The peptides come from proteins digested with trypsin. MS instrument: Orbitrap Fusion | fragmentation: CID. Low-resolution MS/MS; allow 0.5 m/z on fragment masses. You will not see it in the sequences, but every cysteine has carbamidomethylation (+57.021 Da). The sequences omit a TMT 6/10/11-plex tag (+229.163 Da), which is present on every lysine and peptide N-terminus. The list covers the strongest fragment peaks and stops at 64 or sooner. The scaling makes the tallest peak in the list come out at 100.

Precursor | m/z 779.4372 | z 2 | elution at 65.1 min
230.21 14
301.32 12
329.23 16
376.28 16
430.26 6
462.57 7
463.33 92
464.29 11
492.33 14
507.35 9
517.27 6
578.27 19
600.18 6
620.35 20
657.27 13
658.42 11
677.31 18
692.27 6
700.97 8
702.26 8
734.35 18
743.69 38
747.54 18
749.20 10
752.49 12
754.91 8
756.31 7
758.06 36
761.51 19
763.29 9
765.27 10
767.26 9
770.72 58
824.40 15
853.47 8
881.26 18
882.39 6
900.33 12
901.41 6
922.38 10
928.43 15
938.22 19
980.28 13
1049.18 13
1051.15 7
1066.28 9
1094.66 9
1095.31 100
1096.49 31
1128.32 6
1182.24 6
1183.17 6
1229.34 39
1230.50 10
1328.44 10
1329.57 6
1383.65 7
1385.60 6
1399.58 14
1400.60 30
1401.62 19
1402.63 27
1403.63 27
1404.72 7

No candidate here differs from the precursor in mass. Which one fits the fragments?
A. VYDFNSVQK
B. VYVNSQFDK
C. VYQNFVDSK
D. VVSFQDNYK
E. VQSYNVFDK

Pick C, VYQNFVDSK.

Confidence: 99%
Peak annotations:
ion	m/z
b7	1095.31
y2	463.33
p-H2O^2+	770.72
y8	1229.34
b7 iso1	1096.49
b3	620.35
y6	938.22
y3	578.27
b5	881.26
b4	734.35
y4	677.31
b1	329.23
y1	376.28
y5	824.40
b2	492.33
b6	980.28
a1	301.32
y8 iso1	1230.50
y7	1066.28
a5	853.47
b5 iso1	882.39